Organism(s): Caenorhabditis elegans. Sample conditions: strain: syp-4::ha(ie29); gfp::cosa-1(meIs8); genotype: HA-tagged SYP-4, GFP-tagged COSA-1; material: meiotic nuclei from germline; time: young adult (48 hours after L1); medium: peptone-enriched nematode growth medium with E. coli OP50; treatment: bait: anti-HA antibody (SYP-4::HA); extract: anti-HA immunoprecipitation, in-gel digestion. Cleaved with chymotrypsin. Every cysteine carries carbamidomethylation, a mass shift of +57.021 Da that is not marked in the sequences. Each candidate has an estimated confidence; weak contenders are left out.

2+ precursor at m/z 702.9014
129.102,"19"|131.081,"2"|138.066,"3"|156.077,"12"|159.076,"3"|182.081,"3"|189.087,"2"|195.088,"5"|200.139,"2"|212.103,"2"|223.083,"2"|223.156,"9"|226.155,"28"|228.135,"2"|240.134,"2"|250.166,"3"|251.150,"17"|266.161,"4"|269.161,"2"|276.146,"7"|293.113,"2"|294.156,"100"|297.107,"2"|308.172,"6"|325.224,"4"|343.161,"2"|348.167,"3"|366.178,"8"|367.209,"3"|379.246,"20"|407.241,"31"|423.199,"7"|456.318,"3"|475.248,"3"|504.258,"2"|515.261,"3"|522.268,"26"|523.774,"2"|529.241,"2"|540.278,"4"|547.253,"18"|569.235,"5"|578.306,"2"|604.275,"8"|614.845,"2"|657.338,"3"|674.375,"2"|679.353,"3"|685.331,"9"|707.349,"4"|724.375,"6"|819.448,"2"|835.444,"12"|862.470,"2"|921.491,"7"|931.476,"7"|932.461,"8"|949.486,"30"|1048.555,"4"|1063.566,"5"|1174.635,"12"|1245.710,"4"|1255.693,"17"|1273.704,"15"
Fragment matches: 456.318 = y4; 367.209 = b3; 578.306 = b5; 707.349 = b6; 835.444 = b7; 949.486 = b8; 475.248 = b8++; 523.774 = b9++; 1174.635 = b10; 1273.704 = b11; 931.476 = b8-H2O; 932.461 = b8-NH3; 515.261 = b9-NH3++; 1255.693 = b11-H2O; 679.353 = a6; 921.491 = a8; 1245.710 = a11; 325.224 = internal PKV
Sequence: [Gln->pyro-Glu]-QVRPNEKNPKVL
How sure: 0.99
Not ruled out: none
Modifications: cyclisation to pyroglutamate on the N-terminus; Chemical formula: C62H105N19O18; Monoisotopic mass: 1403.7885 Da; Precursor mass error: -0.2 ppm; Intensity explained: 25%; Bond coverage: 8 of 11; Organism: Caenorhabditis elegans; Observed mass: 1403.788 Da